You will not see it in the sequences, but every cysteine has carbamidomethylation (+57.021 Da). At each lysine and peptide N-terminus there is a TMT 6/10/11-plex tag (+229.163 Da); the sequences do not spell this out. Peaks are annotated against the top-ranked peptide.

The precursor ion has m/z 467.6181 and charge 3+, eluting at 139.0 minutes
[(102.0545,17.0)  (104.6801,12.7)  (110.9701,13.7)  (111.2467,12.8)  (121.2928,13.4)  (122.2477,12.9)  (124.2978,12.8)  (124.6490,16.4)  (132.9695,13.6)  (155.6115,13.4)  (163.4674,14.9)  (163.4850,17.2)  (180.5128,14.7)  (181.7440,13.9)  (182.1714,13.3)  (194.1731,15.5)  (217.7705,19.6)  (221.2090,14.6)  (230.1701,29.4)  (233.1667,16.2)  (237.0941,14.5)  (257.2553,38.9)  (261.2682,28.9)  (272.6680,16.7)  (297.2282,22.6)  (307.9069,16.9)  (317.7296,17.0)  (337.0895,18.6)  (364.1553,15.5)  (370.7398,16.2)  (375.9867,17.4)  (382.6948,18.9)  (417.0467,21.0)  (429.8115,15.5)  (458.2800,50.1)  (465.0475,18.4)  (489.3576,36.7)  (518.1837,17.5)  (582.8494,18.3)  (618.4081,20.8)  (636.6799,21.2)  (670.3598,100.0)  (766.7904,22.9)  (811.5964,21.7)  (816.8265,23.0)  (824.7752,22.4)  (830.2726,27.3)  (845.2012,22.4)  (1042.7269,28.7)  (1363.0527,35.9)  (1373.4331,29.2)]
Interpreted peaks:
| m/z | ion |
|---|---|
| 670.36 | b4 |
| 458.28 | b2 |
| 489.36 | y2 |
| 230.17 | intact tag |
| 618.41 | y3 |
| 102.05 | immonium E |
Top hit: LDPDIELK
Chance of being right: 0.95
Competing matches: none
Modified residues: only the fixed ones; Molecular formula: C58[13C]8H111N11[15N]2O19; Monoisotopic mass: 1399.8328 Da; Error: -0.3 ppm; Explained intensity: 23%; Backbone bonds with an ion: 4 of 7; Protein's organism: Mytilus galloprovincialis; Order not shown by the fragments: L1-D2, P3-D4, L7-K8

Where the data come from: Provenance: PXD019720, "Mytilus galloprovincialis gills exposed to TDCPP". In terms of species, the sample is from Mytilus galloprovincialis. Experimental condition: run type: fraction series; material: gills; mixed conditions: control, solvent control (acetone) and TDCPP 10 µg/L at 7 and 28 days; extract: high pH reversed-phase peptide fraction; fraction: fraction 3. Proteolysis: trypsin. Spectra from LTQ Orbitrap Elite.